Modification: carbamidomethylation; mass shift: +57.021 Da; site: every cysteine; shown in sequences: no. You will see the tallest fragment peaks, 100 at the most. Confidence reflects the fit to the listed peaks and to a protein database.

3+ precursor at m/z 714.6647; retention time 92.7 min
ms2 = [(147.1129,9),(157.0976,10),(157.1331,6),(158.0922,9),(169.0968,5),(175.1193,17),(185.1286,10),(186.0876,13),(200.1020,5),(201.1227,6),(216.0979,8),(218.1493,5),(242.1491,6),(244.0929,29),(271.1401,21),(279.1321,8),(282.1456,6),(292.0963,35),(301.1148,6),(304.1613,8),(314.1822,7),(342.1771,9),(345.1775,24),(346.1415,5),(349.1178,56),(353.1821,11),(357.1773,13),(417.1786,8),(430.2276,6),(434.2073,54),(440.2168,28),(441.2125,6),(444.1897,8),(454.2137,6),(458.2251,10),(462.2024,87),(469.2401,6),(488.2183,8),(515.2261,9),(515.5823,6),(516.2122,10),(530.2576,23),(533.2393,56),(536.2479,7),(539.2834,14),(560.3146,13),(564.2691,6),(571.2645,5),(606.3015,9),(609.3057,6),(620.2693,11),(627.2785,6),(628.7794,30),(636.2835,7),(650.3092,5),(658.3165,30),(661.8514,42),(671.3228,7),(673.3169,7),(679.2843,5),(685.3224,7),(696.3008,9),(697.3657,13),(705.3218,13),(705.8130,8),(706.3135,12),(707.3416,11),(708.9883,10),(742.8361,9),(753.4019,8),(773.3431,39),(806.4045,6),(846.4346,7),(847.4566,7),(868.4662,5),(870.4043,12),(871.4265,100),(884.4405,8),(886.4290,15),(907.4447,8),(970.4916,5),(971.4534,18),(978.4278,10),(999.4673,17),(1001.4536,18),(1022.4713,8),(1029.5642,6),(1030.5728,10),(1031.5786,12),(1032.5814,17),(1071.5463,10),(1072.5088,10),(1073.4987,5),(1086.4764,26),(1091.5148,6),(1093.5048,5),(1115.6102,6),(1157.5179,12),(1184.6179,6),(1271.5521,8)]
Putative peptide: KGQAEKQDYADIDGAPEER and a sodium ion in place of a proton (+21.982 Da), position not fixed by the fragments (0.90)
Measured neutral mass: 2140.972 Da
Labelled peaks: 773.3431 [y7], 658.3165 [y6], 628.7794 [b11(2+)], 530.2576 [y4], 1001.4536 [y9], 175.1193 [y1], 886.4290 [y8], 620.2693 [b11-17(2+)], 708.9883 [p-17(3+)], 158.0922 [y1-17], 742.8361 [b13(2+)], 304.1613 [y2], 685.3224 [b12(2+)], 536.2479 [b5], 314.1822 [b3], 454.2137 [b8(2+)], 571.2645 [b10(2+)], 169.0968 [b2-17]

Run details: The sample: organism: Synechococcus; treatment: cyanophage infection. The digestion used trypsin. Recorded with HCD fragmentation (instrument: Q Exactive).